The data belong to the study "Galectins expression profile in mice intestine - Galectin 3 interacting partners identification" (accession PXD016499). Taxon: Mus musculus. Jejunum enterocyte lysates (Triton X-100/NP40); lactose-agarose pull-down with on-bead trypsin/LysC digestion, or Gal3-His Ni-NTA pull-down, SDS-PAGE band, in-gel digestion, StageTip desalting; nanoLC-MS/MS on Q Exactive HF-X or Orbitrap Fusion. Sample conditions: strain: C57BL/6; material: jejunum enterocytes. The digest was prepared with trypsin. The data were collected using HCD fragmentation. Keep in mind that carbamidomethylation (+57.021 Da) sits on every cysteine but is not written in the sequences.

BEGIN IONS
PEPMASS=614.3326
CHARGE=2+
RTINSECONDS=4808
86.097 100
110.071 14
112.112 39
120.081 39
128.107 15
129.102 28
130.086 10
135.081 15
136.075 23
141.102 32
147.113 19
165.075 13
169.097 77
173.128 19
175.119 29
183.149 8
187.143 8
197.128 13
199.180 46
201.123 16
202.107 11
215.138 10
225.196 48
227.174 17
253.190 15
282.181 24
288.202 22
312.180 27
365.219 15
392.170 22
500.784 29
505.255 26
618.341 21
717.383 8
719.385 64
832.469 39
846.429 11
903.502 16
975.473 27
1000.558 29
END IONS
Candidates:
  [+26.0157]-ILEENSDLIR - 70%
Peak identities: 86.097 [L/I immonium], 112.112 [a1], 175.119 [y1], 225.196 [a2], 253.190 [b2], 288.202 [y2], 717.383 [y6], 846.429 [y7], 975.473 [y8]